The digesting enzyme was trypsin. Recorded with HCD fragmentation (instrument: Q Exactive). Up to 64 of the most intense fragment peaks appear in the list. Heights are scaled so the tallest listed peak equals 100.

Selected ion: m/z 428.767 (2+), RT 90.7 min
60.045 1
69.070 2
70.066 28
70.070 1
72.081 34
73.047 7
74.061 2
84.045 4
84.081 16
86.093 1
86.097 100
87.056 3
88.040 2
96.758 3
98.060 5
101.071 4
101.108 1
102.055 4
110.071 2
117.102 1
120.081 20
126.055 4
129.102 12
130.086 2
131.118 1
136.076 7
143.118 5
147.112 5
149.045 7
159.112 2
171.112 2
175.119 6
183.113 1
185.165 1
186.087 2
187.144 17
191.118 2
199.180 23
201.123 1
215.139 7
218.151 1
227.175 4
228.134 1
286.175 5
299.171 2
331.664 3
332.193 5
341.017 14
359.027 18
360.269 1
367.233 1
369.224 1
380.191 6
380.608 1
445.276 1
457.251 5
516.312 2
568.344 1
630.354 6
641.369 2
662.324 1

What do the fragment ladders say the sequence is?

The precursor ion at m/z 428.767 carries charge 2+, so its neutral mass is 855.519 Da.

For the y series, read from the C-terminus and start from water plus a proton (19.018):
y1 147.112: +128.094 = K
y3 332.193: +185.081 = a gap that may be A + N, or G + Q (this step gives no order)
y4 445.276: +113.083 = L/I
y5 516.312: +71.036 = A
y6 630.354: +114.042 = N
How far from the last y ion to MH+? 226.17 = possibly L/I + L/I

Sequence with mass gaps: <gap 226.17>NAL<gap 185.081>K. Read L as L or I.

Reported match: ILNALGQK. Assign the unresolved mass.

- IL: calculated 226.168, observed 226.17
- GQ: calculated 185.080, observed 185.081
Peptide mass: 855.518 Da (calculated).

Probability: 98%
Ions assigned:
84.045  immonium Q-NH3
84.081  immonium K-NH3
86.097  immonium L/I
87.056  immonium N
101.071  immonium Q
101.108  immonium K
129.102  y1-H2O
130.086  y1-NH3
147.112  y1
199.180  a2
227.175  b2
299.171  int LNA
332.193  y3
445.276  y4
516.312  y5
630.354  y6